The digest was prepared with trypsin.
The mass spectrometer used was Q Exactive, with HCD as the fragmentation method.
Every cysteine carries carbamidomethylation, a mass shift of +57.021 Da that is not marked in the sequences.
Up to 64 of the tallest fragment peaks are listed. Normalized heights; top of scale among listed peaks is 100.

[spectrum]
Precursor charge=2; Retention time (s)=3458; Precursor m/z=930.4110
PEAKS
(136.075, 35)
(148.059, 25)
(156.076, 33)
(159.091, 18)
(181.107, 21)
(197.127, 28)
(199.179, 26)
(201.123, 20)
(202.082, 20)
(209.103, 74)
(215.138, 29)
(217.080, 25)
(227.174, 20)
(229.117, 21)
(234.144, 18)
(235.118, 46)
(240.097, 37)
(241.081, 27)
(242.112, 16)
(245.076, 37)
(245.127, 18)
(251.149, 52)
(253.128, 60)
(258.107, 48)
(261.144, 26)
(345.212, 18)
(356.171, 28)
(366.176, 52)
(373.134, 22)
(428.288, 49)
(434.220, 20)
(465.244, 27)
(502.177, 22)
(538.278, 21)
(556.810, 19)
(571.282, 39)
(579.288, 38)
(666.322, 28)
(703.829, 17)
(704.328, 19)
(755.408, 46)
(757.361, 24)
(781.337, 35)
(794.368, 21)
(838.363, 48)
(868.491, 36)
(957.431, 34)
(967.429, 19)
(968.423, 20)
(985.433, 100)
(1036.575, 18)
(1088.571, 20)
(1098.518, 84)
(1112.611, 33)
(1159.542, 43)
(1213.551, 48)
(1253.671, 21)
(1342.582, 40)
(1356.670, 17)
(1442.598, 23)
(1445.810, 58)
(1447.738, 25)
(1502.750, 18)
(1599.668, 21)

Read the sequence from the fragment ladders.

Charge 2+ and m/z 930.4110 put the neutral mass of the precursor at 1858.807 Da.

Take a proton (1.007) as the start and read the b series from the N-terminus:
b2 251.149: +250.142 = a mass that would fit H + L/I
b3 366.176: +115.027 = D
b4 465.244: +99.068 = V
b5 579.288: +114.044 = N
b6 666.322: +87.034 = S
b7 781.337: +115.015 = D
b8 838.363: +57.026 = G
b9 985.433: +147.070 = F
b10 1098.518: +113.085 = L/I
b11 1213.551: +115.033 = D
b12 1342.582: +129.031 = E
b14 1599.668: +257.086 = a mass that would fit C(+57.02) + P, or E + Q
Delta (MH+ - H2O - last b): 242.14 = a mass that would fit E + L/I, or K + N

Combined: [250.142]DVNSDGFLDE[257.086][242.14]. These steps give only the mass of each gap. Mass does not tell L from I, so L stands for either.

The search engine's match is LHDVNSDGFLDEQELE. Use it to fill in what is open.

250.142 = LH (calculated 250.143)
257.086 = QE (calculated 257.101)
242.14 = LE (calculated 242.127)
The peptide's calculated mass is 1858.822 Da.

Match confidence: 90%
Annotation:
* 985.433 = b9
* 1098.518 = b10
* 251.149 = b2
* 366.176 = b3
* 1213.551 = b11
* 838.363 = b8
* 1342.582 = b12
* 579.288 = b5
* 781.337 = b7
* 666.322 = b6
* 465.244 = b4
* 261.144 = y2
* 148.059 = y1
* 373.134 = internal DEQ
* 502.177 = internal DEQE
* 1599.668 = b14
* 968.423 = b9-NH3
* 967.429 = b9-H2O